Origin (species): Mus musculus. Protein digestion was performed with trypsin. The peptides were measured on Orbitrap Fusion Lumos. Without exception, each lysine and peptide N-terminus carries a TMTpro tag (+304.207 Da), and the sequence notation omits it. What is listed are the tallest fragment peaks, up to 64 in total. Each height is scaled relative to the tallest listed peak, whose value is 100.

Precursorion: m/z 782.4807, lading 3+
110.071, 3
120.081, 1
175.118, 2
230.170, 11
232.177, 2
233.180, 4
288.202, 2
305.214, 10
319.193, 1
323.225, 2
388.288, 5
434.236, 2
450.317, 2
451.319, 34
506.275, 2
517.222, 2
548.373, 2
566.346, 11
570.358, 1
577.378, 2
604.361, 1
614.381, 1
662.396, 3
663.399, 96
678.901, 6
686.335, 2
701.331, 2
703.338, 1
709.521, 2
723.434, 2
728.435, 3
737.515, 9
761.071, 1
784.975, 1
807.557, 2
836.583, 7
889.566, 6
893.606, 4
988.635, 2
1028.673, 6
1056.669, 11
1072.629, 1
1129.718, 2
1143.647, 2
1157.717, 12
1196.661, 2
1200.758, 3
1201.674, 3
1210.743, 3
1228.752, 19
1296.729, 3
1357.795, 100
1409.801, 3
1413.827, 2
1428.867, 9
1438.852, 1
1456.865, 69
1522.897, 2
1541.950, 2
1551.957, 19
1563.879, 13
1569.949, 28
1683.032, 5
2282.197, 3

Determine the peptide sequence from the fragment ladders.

The neutral mass of the precursor (m/z 782.4807, 3+) is 2344.420 Da.

y-ion ladder, read starting at the C-terminus, from H2O plus a proton (19.018):
y1 451.319: +432.301 = K(+304.21)
y2 566.346: +115.027 = D
y3 663.399: +97.053 = P
y5 889.566: +226.167 = perhaps L/I + L/I
y6 988.635: +99.069 = V
Subtract the last y ion from the whole peptide (MH+): 1356.79 = a gap that this step does not resolve

With a proton (1.007) as the starting point, the b ladder from the N-terminus reads:
b1 737.515: +736.508 = K(+304.21) with the terminal +304.21
b2 836.583: +99.068 = V
b3 893.606: +57.023 = G
b4 1056.669: +163.063 = Y
b5 1157.717: +101.048 = T
b6 1228.752: +71.035 = A
b7 1357.795: +129.043 = E
b8 1456.865: +99.070 = V
b9 1569.949: +113.084 = L/I
b10 1683.032: +113.083 = L/I
Final b -> MH+ less water: 644.38 = a gap that this step does not resolve

Sequence matched: KVGYTAEVLLPDK (theoretical mass 2344.419 Da). The masses do not tell L from I, so that choice is not read from the ladders.

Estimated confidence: 99%
Fragment ions:
305.214	intact tag
451.319	y1
566.346	y2
570.358	b5-H2O(2+)
663.399	y3
709.521	a1
737.515	b1
836.583	b2
889.566	y5
893.606	b3
988.635	y6
1028.673	a4
1056.669	b4
1129.718	a5
1157.717	b5
1200.758	a6
1210.743	b6-H2O
1228.752	b6
1357.795	b7
1428.867	a8
1438.852	b8-H2O
1456.865	b8
1541.950	a9
1569.949	b9
1683.032	b10